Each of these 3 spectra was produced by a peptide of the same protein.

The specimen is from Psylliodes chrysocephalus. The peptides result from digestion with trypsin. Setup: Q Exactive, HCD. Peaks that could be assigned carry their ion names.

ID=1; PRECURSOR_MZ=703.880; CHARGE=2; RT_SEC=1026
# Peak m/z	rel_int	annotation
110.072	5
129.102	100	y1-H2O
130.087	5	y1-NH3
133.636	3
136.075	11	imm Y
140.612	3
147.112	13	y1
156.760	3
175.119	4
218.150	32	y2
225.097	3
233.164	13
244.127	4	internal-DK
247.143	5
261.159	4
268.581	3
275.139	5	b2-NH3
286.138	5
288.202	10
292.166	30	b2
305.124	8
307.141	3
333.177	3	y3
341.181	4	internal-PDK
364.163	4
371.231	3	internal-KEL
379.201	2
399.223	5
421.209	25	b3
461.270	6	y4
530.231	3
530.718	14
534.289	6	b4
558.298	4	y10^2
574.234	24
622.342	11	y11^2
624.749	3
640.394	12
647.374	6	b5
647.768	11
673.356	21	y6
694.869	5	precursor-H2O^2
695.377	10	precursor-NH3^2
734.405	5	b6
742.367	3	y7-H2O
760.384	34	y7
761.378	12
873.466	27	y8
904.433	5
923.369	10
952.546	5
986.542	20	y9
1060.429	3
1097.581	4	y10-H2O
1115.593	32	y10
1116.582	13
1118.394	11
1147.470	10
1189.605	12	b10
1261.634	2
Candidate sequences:
#1 YKELLSPDKDAK (99%)
Looks chimeric with: IFSHDSEEVGC(+57.02)K (2+, m/z 704.31): 261.159: b2 | 307.141: y2 | 364.163: y3 | 923.369: y8 | 1060.429: y9 | 1147.470: y10

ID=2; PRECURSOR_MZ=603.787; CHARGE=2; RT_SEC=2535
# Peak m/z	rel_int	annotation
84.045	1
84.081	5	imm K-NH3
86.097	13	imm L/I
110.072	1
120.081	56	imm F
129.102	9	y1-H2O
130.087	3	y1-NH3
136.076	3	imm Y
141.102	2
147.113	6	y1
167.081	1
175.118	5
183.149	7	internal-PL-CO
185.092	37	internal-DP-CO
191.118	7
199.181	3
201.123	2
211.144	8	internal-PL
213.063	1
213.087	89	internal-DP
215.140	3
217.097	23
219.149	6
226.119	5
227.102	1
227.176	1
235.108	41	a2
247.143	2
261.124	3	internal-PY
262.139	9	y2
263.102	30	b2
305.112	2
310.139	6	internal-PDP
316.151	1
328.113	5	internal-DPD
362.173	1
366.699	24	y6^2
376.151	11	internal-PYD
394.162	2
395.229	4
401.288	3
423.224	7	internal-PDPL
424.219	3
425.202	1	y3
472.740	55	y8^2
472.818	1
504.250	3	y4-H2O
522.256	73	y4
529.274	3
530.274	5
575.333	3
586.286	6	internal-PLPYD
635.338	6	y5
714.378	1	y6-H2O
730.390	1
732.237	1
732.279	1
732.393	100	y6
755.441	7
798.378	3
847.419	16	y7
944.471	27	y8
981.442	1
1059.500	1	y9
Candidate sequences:
#1 FDPDPLPYDK (99%)

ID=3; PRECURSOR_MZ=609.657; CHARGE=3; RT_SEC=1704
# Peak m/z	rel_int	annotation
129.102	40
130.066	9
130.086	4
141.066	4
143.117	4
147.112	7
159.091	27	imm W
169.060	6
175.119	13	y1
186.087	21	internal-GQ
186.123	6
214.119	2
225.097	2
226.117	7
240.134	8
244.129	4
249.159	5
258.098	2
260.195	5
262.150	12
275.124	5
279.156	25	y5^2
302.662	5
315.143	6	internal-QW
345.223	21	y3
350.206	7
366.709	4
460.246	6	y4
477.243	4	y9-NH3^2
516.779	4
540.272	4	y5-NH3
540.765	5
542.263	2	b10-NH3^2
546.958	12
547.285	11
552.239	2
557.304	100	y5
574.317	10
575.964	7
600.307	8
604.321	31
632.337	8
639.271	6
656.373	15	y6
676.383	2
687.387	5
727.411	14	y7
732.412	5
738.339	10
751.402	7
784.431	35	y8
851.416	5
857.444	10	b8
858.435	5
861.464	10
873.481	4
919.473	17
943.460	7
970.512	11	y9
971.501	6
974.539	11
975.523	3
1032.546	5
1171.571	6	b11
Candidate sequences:
#1 IKNQSTGQWGAVPDVAR (99%)

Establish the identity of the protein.
Aconitate hydratase, mitochondrial (PSYICH_LOCUS15597, A0A9P0GMS2).

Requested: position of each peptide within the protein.
FDPDPLPYDK (44-53), YKELLSPDKDAK (328-339), IKNQSTGQWGAVPDVAR (638-654).

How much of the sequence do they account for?
Coverage: 39 of 786 residues, 5%.